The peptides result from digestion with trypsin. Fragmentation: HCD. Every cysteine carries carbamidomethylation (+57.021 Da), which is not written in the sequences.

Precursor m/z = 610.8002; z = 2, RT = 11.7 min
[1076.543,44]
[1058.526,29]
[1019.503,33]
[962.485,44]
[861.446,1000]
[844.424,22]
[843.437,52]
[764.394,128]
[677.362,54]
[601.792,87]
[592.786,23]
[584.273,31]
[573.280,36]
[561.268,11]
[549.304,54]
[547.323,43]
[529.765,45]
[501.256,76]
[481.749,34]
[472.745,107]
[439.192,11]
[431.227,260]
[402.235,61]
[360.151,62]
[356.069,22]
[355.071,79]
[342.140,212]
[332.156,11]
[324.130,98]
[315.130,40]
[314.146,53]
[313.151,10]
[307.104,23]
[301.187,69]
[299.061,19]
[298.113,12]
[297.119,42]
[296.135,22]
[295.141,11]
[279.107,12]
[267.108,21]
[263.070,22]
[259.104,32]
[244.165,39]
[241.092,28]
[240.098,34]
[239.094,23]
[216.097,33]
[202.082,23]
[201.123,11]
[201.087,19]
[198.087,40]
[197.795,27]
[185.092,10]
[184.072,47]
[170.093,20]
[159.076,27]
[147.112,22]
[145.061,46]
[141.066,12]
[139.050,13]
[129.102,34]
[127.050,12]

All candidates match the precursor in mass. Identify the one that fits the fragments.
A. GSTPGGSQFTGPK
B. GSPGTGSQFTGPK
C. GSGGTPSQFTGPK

C, sequence GSGGTPSQFTGPK.

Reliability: 99%
Interpreted peaks:
ion	m/z
b2-18	127.05
y1-18	129.10
internal-GT-18	141.07
b2	145.06
y1	147.11
internal-GT	159.08
b3-18	184.07
internal-PS	185.09
internal-SQ-18	198.09
b3	202.08
internal-SQ	216.10
b4-18	241.09
y2	244.17
b4	259.10
internal-PSQ-18	295.14
y3	301.19
internal-PSQ	313.15
a5	332.16
b5-18	342.14
b5	360.15
y4	402.24
y8^2	431.23
b6-18	439.19
y9-18^2	472.75
y9^2	481.75
y10-18^2	501.26
y11-18^2	529.77
y5	549.30
internal-PSQFT	561.27
y12-18^2	573.28
prec-18^2	601.79
y6	677.36
y7	764.39
y8-18	843.44
y8-17	844.42
y8	861.45
y9	962.49
y11-18	1058.53
y11	1076.54